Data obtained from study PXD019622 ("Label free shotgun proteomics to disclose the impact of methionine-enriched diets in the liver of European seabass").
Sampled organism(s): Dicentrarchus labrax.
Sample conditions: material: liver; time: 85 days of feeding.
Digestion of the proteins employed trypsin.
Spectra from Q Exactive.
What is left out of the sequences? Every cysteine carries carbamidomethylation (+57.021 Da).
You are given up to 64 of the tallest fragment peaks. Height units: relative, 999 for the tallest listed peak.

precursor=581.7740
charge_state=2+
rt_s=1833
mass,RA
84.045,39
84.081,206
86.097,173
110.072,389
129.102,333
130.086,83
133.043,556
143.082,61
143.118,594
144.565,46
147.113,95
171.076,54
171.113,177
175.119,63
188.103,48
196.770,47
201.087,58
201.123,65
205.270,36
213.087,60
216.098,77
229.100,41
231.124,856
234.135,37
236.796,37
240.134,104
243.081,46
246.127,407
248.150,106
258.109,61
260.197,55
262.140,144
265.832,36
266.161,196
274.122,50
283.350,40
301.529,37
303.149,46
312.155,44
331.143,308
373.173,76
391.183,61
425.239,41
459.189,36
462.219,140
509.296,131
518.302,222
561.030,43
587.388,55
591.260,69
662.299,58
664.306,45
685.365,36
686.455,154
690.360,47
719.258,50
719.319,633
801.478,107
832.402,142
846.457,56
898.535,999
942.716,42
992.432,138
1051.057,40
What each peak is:
  147.113 y1+ +K
  262.140 y2+ +D
  391.183 y3+ +E
  462.219 y4+ +A
  591.260 y5+ +E
  662.299 y6+ +A
  719.319 y7+ +G
  832.402 y8+ +L
  992.432 y9+ +C
  171.113 b2+ +AV
  331.143 b3+ +C
  129.102 y1-H2O+
  130.086 y1-NH3+
  373.173 y3-H2O+
  143.118 a2+
  303.149 a3+
  258.109 internal-GAE
  84.045 imm. E-H2O
  84.081 imm. K-NH3
  86.097 imm. L/I
  133.043 imm. C(cam)
Possible sequences: {"AVCLGAEAEDK": 0.99}
Chemical formula: C47H79N13O19S
Calculated monoisotopic mass: 1161.5336 Da
Backbone bonds with an ion: 9 of 10
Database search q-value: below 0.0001
Source protein: Nucleophosmin (npm1b, A0A8C4EUG0)
Taxon: Dicentrarchus labrax